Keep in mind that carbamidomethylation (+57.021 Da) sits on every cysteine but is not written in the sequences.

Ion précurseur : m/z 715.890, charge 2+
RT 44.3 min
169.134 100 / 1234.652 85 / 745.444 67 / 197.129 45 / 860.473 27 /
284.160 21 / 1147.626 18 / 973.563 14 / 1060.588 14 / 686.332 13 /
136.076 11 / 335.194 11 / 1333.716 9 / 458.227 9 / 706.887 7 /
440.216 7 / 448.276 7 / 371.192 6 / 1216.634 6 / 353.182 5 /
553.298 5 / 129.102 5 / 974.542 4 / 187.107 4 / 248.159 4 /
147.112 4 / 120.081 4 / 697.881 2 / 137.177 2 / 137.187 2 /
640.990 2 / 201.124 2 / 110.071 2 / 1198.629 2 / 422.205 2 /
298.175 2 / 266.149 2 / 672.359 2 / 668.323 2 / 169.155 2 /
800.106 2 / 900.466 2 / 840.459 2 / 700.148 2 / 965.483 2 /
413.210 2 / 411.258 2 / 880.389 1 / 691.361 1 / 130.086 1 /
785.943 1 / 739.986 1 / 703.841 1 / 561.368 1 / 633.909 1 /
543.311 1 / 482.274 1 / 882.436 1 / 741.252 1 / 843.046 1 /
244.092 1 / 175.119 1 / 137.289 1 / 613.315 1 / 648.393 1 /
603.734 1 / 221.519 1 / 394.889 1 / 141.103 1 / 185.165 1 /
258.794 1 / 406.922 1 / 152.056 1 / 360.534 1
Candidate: PVSSSIDPSLLSTK - 99%
Elemental formula: C62H107N15O23
Calculated mass: 1429.7664 Da
Explained intensity: 87%
Backbone bonds with an ion: 13 of 13
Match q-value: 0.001
Protein: Neuron navigator 1 (NAV1, Q8NEY1)
Measured neutral mass: 1429.765 Da
Peak labels:
- 129.102: y1-H2O
- 130.086: y1-NH3
- 147.112: y1
- 169.134: a2
- 187.107: int VS
- 197.129: b2
- 201.124: int SI
- 248.159: y2
- 266.149: b3-H2O
- 284.160: b3
- 298.175: int PSL
- 335.194: y3
- 353.182: b4-H2O
- 371.192: b4
- 411.258: int PSLL
- 440.216: b5-H2O
- 448.276: y4
- 458.227: b5
- 553.298: b6-H2O
- 561.368: y5
- 648.393: y6
- 668.323: b7-H2O
- 686.332: b7
- 706.887: p-H2O^2+
- 745.444: y7
- 860.473: y8
- 965.483: b10-H2O
- 973.563: y9
- 1060.588: y10
- 1147.626: y11
- 1216.634: y12-H2O
- 1234.652: y12
- 1333.716: y13

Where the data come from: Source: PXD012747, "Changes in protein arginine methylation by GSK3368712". Sampled organism(s): Homo sapiens. Proteolytic enzyme: trypsin. Fragmentation was carried out by HCD.